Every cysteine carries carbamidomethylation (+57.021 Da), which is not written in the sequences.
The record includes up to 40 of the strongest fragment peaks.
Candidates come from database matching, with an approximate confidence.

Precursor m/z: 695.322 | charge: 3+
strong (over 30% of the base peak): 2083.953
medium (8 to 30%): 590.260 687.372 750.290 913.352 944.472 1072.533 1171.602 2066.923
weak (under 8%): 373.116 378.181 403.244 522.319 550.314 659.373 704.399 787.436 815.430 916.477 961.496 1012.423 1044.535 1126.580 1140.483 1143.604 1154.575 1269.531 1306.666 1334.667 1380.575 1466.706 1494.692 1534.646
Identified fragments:
- y3, 378.181
- y5, 590.260
- y6, 750.290
- y7, 913.352
- y8, 1012.423
- y9, 1140.483
- y10, 1269.531
- y12, 1534.646
- b3, 403.244
- b4, 550.314
- b5, 687.372
- b6, 815.430
- b7, 944.472
- b8, 1072.533
- b9, 1171.602
- b10, 1334.667
- b11, 1494.692
- b9-NH3, 1154.575
- a4, 522.319
- a6, 787.436
- a7, 916.477
- a8, 1044.535
- a9, 1143.604
- a10, 1306.666
- a11, 1466.706
- p, 2083.953
- int. CPD, 373.116
Assignment: RFVFHQEQVYCPDCAK
Match probability: 0.99
Formula: C92H134N26O26S2
Calculated monoisotopic mass: 2082.9404 Da
Intensity explained: 91%
Backbone bonds with an ion: 10 of 15
Observed mass: 2082.944 Da
Order not fixed by the main ion series: R1-V3, P12-D13, C14-K16

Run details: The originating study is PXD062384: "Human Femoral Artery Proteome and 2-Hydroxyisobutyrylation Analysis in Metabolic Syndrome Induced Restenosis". Sample origin: Homo sapiens. The protease used was trypsin. MS used: timsTOF Pro. Where isotope peaks gave a fragment's charge, it was converted to its singly charged m/z.